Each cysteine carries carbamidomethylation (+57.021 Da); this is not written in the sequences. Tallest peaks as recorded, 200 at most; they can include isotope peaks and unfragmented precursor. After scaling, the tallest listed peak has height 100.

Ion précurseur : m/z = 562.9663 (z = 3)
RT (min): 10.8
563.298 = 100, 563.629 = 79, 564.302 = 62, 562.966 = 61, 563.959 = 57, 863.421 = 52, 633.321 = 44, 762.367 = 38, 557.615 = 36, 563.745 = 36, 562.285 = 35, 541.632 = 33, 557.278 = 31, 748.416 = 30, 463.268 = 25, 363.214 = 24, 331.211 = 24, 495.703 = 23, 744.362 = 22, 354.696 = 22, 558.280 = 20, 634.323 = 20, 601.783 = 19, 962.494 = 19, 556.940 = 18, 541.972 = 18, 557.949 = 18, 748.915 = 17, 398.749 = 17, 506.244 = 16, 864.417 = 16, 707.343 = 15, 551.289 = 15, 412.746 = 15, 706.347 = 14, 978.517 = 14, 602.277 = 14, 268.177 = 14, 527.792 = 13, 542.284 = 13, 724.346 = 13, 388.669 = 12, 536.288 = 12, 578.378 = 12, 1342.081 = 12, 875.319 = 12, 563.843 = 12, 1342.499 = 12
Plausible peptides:
- KRPPVM[+15.9949]VTEAGATEGK, strong
Elemental formula: C71H123N21O24S
Mass error: +0.0 ppm
Intensity explained: 54%
Species: Myxococcus xanthus
Precursor neutral mass: 1685.877 Da
Order not fixed by the main ion series: K1-V5, A10-K16
Peak assignments: b(2)-NH3 at 268.177; b(6)-NH3++ at 354.696; b(6)++ at 363.214; b(7)++ at 412.746; b(8)++ at 463.268; b(9)++ at 527.792; precursor-CH4SO+++ at 541.632; precursor-CH4SO+++ isotope at 541.972; precursor+++ at 562.966; precursor+++ isotope at 563.298; precursor+++ 2nd isotope at 563.629; precursor+++ 3rd isotope at 563.959; b(5) at 578.378; y(7) at 633.321; y(7) isotope at 634.323; y(8)-H2O at 744.362; y(8) at 762.367; y(9) at 863.421; y(9) isotope at 864.417; y(10) at 962.494

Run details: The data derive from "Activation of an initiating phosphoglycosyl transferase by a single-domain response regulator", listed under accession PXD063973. The material is from Myxococcus xanthus DK 1622. Recorded for this sample: strain: DK1622 background; material: cells. The peptides come from proteins digested with trypsin. Instrument: Orbitrap Exploris 480 (fragmentation by HCD).